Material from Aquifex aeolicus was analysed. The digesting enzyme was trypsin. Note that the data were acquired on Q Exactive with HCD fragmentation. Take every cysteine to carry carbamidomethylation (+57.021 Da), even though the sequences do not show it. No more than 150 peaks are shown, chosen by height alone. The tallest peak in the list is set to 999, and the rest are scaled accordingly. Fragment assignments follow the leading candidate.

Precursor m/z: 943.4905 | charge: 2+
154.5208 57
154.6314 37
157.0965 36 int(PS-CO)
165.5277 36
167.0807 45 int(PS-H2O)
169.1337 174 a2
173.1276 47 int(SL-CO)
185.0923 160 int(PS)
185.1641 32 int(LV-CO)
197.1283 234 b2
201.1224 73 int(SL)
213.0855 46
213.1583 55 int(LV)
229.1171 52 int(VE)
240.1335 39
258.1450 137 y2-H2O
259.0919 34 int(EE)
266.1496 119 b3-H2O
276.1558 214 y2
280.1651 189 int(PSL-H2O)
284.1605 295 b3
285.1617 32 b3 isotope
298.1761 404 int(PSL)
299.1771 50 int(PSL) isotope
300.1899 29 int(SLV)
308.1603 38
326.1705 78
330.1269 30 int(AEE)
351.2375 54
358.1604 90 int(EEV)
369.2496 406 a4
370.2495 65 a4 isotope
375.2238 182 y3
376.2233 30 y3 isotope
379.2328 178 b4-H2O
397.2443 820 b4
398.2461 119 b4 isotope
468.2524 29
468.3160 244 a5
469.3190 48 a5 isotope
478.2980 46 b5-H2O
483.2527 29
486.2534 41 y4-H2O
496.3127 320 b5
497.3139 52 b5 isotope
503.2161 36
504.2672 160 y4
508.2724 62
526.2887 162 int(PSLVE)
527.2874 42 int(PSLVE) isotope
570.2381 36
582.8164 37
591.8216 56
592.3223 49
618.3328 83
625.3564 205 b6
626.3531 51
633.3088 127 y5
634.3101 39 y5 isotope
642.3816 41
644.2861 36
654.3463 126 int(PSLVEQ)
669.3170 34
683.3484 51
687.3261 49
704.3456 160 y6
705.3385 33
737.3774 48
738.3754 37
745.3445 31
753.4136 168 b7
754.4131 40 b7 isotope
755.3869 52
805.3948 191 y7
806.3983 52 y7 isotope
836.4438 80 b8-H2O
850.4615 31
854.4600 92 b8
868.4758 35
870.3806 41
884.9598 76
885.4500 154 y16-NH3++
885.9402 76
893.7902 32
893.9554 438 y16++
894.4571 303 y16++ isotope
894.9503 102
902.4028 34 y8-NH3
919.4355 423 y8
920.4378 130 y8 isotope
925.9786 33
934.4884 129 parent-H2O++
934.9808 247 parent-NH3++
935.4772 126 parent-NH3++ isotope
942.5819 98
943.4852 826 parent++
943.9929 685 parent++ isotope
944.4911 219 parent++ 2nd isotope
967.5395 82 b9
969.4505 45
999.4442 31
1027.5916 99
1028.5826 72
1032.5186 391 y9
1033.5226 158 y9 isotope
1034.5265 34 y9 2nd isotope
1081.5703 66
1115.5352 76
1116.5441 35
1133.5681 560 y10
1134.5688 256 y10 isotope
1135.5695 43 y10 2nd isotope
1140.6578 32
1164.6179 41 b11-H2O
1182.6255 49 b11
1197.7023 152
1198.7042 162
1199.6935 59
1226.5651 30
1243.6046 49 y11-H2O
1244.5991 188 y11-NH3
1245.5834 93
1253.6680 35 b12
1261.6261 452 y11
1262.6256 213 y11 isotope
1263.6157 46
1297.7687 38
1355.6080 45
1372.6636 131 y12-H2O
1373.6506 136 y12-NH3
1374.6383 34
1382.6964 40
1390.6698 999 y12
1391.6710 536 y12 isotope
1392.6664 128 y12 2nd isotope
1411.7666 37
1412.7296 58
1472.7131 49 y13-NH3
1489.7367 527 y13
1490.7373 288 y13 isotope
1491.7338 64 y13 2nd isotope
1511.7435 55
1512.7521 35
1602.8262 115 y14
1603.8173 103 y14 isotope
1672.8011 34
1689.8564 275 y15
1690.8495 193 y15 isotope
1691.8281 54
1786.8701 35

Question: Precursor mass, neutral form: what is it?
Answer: The m/z less the proton mass (1.00728), all multiplied by 2, is 1884.966 Da.

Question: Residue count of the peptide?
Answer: Residues: 17.

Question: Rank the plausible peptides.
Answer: VPSLVEQTLNTAEEVEK 99%

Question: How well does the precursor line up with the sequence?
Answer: The mass error is -0.8 ppm, as the calculated m/z is 943.4913.

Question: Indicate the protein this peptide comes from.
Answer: Glutamine--fructose-6-phosphate aminotransferase [isomerizing] (glmS, O66648), residues 424 to 440.

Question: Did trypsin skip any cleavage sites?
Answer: There are none.

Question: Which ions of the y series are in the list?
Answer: y2, y3, y4, y5, y6, y7, y8, y9, y10, y11, y12, y13, y14, y15 and y16.